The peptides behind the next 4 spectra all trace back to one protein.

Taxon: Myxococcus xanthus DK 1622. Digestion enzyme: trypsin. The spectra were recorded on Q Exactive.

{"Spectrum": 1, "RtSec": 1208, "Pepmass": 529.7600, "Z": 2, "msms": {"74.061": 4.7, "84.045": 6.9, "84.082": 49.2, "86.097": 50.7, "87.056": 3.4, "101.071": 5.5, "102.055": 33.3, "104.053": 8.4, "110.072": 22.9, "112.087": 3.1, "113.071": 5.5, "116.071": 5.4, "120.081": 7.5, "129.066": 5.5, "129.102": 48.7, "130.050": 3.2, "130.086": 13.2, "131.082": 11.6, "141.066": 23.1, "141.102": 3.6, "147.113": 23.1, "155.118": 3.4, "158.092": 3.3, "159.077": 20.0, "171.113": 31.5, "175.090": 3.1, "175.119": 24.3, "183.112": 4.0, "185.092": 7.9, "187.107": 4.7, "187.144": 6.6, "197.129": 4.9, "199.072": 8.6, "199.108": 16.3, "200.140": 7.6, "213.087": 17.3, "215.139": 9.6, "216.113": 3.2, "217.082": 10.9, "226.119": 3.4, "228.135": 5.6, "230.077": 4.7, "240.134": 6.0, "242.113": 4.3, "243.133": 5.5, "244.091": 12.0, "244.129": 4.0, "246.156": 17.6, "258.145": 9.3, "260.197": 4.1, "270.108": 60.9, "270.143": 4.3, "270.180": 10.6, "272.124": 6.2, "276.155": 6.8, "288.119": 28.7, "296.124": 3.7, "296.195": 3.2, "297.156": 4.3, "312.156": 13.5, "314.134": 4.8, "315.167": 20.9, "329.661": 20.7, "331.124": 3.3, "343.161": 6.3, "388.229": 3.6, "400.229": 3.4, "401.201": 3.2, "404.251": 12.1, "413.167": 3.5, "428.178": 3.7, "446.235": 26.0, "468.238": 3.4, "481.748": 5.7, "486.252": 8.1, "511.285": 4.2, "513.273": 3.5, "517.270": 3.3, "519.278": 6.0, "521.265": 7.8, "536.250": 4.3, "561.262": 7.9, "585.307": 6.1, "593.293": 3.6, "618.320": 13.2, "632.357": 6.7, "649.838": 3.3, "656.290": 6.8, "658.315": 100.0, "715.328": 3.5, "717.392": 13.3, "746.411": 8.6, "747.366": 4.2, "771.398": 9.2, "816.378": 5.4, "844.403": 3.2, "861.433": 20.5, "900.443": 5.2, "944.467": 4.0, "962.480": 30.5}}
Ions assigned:
175.119 → y1
246.156 → y2
446.235 → y4
561.262 → y5
658.315 → y6
329.661 → y6(2+)
771.398 → y7
900.443 → y8
159.077 → b2
288.119 → b3
401.201 → b4
158.092 → y1-NH3
141.066 → b2-H2O
270.108 → b3-H2O
131.082 → a2
272.124 → internal AEA
413.167 → internal PDAE
84.045 → Imm-E-H2O
86.097 → Imm-L/I
102.055 → Imm-E
112.087 → Imm-R-NH3
Peptide call: ASELPDAEAR [high]

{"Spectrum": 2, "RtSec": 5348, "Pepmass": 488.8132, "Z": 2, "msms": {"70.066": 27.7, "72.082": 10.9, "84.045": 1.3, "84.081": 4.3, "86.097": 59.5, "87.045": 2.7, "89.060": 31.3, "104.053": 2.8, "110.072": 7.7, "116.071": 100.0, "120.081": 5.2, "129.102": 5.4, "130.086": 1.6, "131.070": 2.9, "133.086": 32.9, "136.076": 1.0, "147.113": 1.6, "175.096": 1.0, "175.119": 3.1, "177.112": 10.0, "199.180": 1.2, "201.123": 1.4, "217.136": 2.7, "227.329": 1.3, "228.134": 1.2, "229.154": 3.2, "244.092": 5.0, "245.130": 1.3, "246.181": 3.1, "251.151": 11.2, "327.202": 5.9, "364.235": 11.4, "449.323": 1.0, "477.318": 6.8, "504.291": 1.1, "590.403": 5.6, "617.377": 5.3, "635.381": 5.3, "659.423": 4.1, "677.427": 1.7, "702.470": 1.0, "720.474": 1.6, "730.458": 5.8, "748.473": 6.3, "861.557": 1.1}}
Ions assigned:
116.071 → y1
229.154 → y2
251.151 → b2
364.235 → b3
477.318 → b4
590.403 → b5
748.473 → b7
861.557 → b8
659.423 → b6-H2O
730.458 → b7-H2O
449.323 → a4
720.474 → a7
201.123 → internal LS
70.066 → Imm-P
86.097 → Imm-L/I
110.072 → Imm-H
Peptide call: LHLLLSALP [high]

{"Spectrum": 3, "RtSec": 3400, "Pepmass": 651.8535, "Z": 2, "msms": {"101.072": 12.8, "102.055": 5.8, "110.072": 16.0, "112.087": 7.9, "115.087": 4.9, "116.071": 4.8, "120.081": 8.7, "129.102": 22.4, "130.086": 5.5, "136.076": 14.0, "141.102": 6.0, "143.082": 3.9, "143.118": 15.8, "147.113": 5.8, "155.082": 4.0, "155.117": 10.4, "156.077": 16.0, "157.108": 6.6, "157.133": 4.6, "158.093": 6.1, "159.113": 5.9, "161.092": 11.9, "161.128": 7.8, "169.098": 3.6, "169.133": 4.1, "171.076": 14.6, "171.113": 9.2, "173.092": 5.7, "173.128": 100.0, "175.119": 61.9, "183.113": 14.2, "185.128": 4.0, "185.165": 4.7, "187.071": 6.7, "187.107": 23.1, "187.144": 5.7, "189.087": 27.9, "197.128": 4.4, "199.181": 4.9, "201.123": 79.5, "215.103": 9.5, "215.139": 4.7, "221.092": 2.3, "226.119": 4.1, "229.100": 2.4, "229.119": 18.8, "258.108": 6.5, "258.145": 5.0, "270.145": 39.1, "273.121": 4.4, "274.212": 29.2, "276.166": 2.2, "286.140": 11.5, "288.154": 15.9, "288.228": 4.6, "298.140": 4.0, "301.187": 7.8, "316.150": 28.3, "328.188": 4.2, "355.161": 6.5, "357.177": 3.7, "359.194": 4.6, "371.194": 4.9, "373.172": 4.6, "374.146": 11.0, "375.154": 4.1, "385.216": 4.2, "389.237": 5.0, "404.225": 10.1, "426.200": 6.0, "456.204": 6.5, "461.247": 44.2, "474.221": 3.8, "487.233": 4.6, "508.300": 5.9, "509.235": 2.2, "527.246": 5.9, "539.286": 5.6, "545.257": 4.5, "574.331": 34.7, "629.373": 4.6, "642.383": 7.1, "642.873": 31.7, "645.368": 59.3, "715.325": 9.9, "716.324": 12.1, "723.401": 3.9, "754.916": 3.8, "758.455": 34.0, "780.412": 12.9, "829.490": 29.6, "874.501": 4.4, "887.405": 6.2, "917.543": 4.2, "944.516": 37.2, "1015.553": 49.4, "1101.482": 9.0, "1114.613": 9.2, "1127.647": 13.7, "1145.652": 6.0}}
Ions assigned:
175.119 → y1
276.166 → y2
404.225 → y4
461.247 → y5
574.331 → y6
645.368 → y7
758.455 → y8
829.490 → y9
944.516 → y10
1015.553 → y11
1114.613 → y12
189.087 → b2
288.154 → b3
359.194 → b4
474.221 → b5
545.257 → b6
157.108 → y1-H2O
158.093 → y1-NH3
171.076 → b2-H2O
270.145 → b3-H2O
527.246 → b6-H2O
161.092 → a2
258.108 → internal ADA
258.145 → internal SVA
286.140 → internal VAD
357.177 → internal VADA
371.194 → internal ADAL
373.172 → internal SVAD
112.087 → Imm-R-NH3
Peptide call: TSVADALALGGATR [high]

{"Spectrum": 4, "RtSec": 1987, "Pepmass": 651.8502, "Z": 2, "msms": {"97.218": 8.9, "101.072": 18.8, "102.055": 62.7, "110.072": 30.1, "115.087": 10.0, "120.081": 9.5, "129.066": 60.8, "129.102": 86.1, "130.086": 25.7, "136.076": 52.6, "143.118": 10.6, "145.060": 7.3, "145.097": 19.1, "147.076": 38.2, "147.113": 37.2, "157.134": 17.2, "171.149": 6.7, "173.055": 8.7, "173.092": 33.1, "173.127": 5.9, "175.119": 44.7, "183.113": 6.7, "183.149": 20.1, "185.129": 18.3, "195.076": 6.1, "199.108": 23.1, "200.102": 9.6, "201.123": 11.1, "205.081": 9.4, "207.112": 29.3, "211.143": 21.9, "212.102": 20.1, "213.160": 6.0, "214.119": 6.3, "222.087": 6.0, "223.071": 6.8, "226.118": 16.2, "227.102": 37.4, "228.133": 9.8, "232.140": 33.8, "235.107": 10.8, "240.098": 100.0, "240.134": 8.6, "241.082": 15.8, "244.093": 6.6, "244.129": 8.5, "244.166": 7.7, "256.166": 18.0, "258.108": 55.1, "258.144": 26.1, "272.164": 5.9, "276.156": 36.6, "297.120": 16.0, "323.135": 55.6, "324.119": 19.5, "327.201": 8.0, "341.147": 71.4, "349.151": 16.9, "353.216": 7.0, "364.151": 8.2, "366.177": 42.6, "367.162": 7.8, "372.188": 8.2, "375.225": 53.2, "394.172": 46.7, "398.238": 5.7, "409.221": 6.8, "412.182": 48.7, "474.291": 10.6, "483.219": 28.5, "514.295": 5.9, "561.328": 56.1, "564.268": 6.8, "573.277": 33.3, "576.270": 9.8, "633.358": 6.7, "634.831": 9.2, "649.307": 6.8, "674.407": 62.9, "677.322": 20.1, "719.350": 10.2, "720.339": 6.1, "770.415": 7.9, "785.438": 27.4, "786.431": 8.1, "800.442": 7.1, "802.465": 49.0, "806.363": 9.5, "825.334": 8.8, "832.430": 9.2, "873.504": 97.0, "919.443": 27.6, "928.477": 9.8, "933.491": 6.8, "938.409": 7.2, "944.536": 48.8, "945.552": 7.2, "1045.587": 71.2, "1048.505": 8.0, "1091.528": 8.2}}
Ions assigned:
147.113 → y1
276.156 → y2
375.225 → y3
474.291 → y4
561.328 → y5
674.407 → y6
802.465 → y7
873.504 → y8
944.536 → y9
1045.587 → y10
258.108 → b2
928.477 → b9
129.102 → y1-H2O
130.086 → y1-NH3
258.144 → y2-H2O
785.438 → y7-NH3
514.295 → y10-H2O(2+)
240.098 → b2-H2O
241.082 → b2-NH3
341.147 → b3-H2O
412.182 → b4-H2O
483.219 → b5-H2O
102.055 → a1
145.097 → internal TA-CO
173.092 → internal TA
173.127 → internal LS-CO
183.113 → internal LS-H2O
200.102 → internal AQ
201.123 → internal LS
226.118 → internal TAA-H2O
244.129 → internal TAA
372.188 → internal QTAA
101.072 → Imm-Q
Peptide call: EQTAAQLSVVEK [high]

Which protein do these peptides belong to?
Metal transporter (MXAN_3447, Q1D6S9).

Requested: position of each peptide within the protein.
TSVADALALGGATR (153-166), ASELPDAEAR (233-242), EQTAAQLSVVEK (331-342), LHLLLSALP (397-405).

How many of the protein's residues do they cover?
They cover 45 of 405 residues (11%).